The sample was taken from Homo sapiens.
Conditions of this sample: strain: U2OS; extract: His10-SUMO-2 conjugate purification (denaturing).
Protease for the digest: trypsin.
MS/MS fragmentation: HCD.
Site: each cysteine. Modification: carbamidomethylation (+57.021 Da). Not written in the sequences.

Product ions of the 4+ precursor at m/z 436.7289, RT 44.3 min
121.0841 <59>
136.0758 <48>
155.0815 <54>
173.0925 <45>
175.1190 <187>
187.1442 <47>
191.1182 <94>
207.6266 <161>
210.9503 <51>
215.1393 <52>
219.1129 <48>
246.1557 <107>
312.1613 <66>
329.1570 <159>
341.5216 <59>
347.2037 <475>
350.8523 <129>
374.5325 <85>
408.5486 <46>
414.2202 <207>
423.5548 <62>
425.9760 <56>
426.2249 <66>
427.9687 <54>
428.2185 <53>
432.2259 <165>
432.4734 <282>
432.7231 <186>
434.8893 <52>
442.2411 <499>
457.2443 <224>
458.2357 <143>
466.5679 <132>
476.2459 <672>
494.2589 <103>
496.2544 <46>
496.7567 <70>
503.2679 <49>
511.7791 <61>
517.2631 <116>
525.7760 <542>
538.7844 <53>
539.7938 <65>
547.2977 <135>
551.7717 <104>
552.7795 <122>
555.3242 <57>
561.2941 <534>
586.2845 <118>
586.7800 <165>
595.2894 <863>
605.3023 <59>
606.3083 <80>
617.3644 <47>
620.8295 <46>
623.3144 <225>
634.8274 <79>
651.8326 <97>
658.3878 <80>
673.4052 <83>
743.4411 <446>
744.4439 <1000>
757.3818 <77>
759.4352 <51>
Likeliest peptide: [Carbamyl]-REILSDRHAFETAR - very high
Mods: carbamylation on the N-terminus
Calculated mass: 1742.8812 Da
Intensity explained: 69%
Cleavages seen: 12 of 13
Organism: Homo sapiens
Precursor neutral mass: 1742.886 Da
Stretches of unproven order: R1-E2
Peak assignments: 155.08 = internal TA-H2O | 173.09 = internal TA | 175.12 = y1 | 191.12 = internal AF-CO | 219.11 = internal AF | 246.16 = y2 | 312.16 = y5(2+) | 329.16 = b2 | 347.20 = y3 | 350.85 = b8(3+) | 374.53 = b9(3+) | 423.55 = b10(3+) | 432.23 = parent-H2O(4+) | 432.47 = parent-NH3(4+) | 432.72 = parent-NH3(4+) iso1 | 434.89 = y11(3+) | 442.24 = b3 | 457.24 = b7(2+) | 458.24 = y4-H2O | 466.57 = b11(3+) | 476.25 = y4 | 494.26 = y8(2+) | 517.26 = b8-NH3(2+) | 525.78 = b8(2+) | 551.77 = y9(2+) | 552.78 = b9-NH3(2+) | 555.32 = b4 | 561.29 = b9(2+) | 586.28 = y10-H2O(2+) | 586.78 = y10-NH3(2+) | 595.29 = y10(2+) | 605.30 = y5-H2O | 623.31 = y5 | 634.83 = b10(2+) | 651.83 = y11(2+) | 757.38 = b6